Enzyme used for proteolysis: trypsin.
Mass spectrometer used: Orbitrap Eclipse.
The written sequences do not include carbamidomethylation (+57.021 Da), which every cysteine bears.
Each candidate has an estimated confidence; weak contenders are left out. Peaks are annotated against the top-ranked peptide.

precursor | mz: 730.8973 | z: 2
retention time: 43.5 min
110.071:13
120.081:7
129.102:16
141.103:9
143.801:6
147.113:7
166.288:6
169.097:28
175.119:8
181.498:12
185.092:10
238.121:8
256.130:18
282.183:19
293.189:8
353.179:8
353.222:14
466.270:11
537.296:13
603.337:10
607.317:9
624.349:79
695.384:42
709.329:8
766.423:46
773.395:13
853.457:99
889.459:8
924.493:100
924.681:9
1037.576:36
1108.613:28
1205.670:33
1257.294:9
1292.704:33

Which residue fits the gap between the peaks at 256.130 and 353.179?
A gap of 97.049 fits proline (P), residue mass 97.053.

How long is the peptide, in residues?
The peptide has 16 residues.

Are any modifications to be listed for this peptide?
No.

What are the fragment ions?
a2+ 141.103
b2+ 169.097
y1+ 175.119
internal-PS 185.092
b3-H2O+ 238.121
b3+ 256.130
internal-PAL 282.183
b4+ 353.179
internal-PALA 353.222
internal-PSPAL 466.270
b6+ 537.296
y13++ 603.337
y6-NH3+ 607.317
y6+ 624.349
b8+ 695.384
y9+ 853.457
y10+ 924.493
y11+ 1037.576
y12+ 1108.613
y13+ 1205.670
y14+ 1292.704

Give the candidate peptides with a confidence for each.
  APSPALASAAPPSAPR (0.99)